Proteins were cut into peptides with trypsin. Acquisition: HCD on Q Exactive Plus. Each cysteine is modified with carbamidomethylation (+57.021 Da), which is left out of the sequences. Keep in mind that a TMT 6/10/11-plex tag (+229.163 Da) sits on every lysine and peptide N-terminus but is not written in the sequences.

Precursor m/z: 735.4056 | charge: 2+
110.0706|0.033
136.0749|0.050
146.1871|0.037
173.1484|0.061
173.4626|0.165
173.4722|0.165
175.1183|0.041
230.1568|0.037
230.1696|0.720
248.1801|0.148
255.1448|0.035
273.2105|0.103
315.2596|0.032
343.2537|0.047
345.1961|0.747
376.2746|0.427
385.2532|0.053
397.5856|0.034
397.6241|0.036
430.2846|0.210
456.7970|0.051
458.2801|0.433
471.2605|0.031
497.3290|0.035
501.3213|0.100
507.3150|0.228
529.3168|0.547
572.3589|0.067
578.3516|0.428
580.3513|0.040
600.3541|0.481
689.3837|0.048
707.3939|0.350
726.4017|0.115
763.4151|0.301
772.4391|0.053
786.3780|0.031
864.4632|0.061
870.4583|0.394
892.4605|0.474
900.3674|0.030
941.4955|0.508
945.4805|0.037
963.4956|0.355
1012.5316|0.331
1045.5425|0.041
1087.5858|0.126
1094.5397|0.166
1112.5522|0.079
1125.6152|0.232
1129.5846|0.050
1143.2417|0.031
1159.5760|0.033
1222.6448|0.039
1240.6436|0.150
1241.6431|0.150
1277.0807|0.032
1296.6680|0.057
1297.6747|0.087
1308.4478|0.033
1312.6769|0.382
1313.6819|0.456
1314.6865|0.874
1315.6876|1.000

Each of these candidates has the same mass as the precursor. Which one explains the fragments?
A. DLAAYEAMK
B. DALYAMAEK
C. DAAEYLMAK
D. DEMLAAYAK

A
How many b and y ions does each candidate match? 16 for A, 9 for B, 6 for C and 4 for D.

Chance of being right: 99%
Peak labels:
b1: 345.1961
intact tag: 230.1696
b3: 529.3168
y6: 941.4955
b4: 600.3541
b6: 892.4605
b2: 458.2801
y3: 578.3516
y1: 376.2746
y5: 870.4583
b7: 963.4956
y4: 707.3939
y7: 1012.5316
b5: 763.4151
y8: 1125.6152
y2: 507.3150
a2: 430.2846
b8: 1094.5397
parent-H2O^2: 726.4017
a3: 501.3213
a4: 572.3589
a6: 864.4632
immonium Y: 136.0749
y4-H2O: 689.3837
b7-H2O: 945.4805